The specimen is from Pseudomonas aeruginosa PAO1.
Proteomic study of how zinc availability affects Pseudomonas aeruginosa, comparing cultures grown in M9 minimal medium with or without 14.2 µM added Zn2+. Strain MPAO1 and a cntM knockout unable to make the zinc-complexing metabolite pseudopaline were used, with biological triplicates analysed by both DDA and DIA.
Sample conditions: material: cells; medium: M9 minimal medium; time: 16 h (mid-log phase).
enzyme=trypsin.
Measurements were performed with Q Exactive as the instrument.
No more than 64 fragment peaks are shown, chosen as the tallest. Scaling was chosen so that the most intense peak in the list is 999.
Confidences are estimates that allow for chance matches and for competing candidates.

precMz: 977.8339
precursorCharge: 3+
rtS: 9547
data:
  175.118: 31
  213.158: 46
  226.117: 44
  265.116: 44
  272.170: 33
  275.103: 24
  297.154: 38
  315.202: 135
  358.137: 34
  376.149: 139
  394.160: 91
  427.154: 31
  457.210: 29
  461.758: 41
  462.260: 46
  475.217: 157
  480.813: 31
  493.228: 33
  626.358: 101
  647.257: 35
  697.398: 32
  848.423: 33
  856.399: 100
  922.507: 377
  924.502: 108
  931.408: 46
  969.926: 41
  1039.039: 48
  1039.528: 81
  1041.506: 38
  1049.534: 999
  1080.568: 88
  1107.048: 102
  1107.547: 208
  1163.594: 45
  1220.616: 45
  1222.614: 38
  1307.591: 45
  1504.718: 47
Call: EYTVLLDPPLYSPQAAASAPQAPVSAPR with a sodium ion in place of a proton (+21.982 Da) (unlocalised) (prob. 40%)
Assignments: 922.507 = y9 | 1107.547 = y22(2+) M+1 | 475.217 = b4-H2O | 376.149 = b3-H2O | 1107.048 = y22(2+) | 626.358 = y6 | 856.399 = b7 | 394.160 = b3 | 1080.568 = y11 | 462.260 = y9(2+) M+1 | 1163.594 = b10 | 265.116 = a2 | 461.758 = y9(2+) | 297.154 = int PQA | 272.170 = y2 | 493.228 = b4 | 697.398 = y7 | 175.118 = y1 | 275.103 = b2-H2O